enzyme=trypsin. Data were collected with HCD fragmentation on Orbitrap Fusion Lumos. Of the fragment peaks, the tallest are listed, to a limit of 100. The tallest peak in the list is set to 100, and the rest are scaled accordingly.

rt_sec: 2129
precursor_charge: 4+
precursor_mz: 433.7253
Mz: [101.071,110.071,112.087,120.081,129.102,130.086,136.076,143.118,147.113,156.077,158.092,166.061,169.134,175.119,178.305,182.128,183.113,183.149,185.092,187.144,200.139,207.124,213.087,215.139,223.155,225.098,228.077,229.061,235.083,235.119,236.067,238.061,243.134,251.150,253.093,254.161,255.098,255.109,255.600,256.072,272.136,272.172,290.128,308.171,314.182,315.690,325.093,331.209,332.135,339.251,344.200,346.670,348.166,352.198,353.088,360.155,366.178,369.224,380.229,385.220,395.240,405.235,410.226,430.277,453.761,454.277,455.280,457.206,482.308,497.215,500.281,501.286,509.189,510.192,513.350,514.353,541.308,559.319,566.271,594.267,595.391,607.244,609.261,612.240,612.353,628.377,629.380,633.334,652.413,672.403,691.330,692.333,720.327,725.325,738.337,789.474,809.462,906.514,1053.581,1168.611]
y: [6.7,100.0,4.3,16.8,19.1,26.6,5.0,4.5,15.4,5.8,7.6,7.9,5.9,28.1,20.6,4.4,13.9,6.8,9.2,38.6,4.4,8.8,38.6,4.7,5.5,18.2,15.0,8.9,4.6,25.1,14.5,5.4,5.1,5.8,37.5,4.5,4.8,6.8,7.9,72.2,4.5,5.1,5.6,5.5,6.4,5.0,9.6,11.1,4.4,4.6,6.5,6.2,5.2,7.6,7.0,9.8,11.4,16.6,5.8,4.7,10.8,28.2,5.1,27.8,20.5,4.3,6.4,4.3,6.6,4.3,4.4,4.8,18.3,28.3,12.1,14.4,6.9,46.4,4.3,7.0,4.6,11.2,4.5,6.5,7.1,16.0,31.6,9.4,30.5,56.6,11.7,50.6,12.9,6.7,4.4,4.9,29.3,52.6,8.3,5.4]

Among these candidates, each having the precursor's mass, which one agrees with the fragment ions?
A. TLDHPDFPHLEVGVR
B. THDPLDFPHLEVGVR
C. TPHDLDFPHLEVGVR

(A)
Count the b and y ions that match: 13 for A, 11 for B and 11 for C.

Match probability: 99%
Fragment annotation: {"110.071": "imm. H", "672.403": "y6", "906.514": "y8", "692.333": "b12-H2O++", "559.319": "y5", "187.144": "a2", "809.462": "y7", "405.235": "y7++", "175.119": "y1", "430.277": "y4", "453.761": "y8++", "120.081": "imm. F", "366.178": "internal-LDH", "331.209": "y3", "360.155": "internal-PDF", "633.334": "y11++", "1053.581": "y9", "158.092": "y1-NH3", "594.267": "internal-PDFPH", "541.308": "y5-H2O", "314.182": "y3-NH3", "1168.611": "y10", "215.139": "b2", "457.206": "internal-PDFP", "497.215": "internal-HPDF", "112.087": "imm. R-NH3"}